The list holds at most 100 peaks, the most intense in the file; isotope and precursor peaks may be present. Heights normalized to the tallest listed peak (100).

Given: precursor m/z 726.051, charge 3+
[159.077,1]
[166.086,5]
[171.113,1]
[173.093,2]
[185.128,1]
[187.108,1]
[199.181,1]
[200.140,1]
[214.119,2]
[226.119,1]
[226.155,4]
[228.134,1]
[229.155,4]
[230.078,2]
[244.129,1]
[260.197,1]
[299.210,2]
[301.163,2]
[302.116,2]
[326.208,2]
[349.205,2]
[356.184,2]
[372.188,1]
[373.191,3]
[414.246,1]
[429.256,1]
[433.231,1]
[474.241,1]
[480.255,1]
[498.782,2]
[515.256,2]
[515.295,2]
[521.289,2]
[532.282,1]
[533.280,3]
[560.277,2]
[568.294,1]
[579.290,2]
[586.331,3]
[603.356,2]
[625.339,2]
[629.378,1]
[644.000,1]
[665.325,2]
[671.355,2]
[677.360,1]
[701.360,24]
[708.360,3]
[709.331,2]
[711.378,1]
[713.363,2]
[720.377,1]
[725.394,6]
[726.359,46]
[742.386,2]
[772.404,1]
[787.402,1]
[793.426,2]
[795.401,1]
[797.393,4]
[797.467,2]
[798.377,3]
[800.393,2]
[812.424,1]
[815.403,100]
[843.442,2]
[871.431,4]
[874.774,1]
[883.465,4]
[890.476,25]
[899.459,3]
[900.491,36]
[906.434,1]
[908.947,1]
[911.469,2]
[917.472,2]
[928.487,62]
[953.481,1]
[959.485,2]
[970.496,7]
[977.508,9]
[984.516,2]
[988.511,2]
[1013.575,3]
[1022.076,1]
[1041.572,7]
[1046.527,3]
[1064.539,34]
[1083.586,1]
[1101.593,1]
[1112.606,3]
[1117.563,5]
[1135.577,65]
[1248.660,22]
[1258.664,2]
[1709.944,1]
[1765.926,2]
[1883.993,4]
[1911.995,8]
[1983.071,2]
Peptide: SGRITADNIIASSPKRDEVF, probability 0.99
PTMs: none
Formula: C93H154N28O32
Theoretical neutral mass: 2175.1284 Da
Explained intensity: 75%
Bonds covered: 15 of 19
From protein: Pyrroline-5-carboxylate reductase (pycr-1, Q21544)
Species: Caenorhabditis elegans
Precursor neutral mass: 2175.131 Da
Termini: one end was not made by the enzyme
Residues whose order the peaks leave open: S1-R3, R16-E18
Marked peaks: 159.077 = int. AS; 166.086 = y1; 173.093 = int. TA; 185.128 = int. IA; 200.140 = int. NI-CO; 226.155 = int. PK; 228.134 = int. NI; 230.078 = int. DN; 301.163 = b3; 414.246 = b4; 480.255 = y8-H2O 2+; 515.295 = b5; 521.289 = b10 2+; 568.294 = y10 2+; 586.331 = b6; 665.325 = y5; 701.360 = b7; 720.377 = prec-NH3 3+; 725.394 = int. PKRDEV; 787.402 = y14-NH3 2+; 793.426 = y6; 797.393 = b8-H2O; 798.377 = b8-NH3; 815.403 = b8; 883.465 = b17-NH3 2+; 890.476 = y7; 900.491 = a9; 911.469 = b9-NH3; 928.487 = b9; 977.508 = y8; 1013.575 = a10; 1041.572 = b10; 1046.527 = y9-H2O; 1064.539 = y9; 1112.606 = b11; 1117.563 = y10-H2O; 1135.577 = y10; 1248.660 = y11; 1765.926 = b17-NH3; 1883.993 = a18; 1911.995 = b18

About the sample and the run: Species sampled: Caenorhabditis elegans. The sample: strain: syp-4::ha(ie29); gfp::cosa-1(meIs8); genotype: HA-tagged SYP-4, GFP-tagged COSA-1; material: meiotic nuclei from germline; time: young adult (48 hours after L1); medium: peptone-enriched nematode growth medium with E. coli OP50; treatment: bait: anti-HA antibody (SYP-4::HA); extract: anti-HA immunoprecipitation, in-gel digestion. Digestion enzyme: chymotrypsin.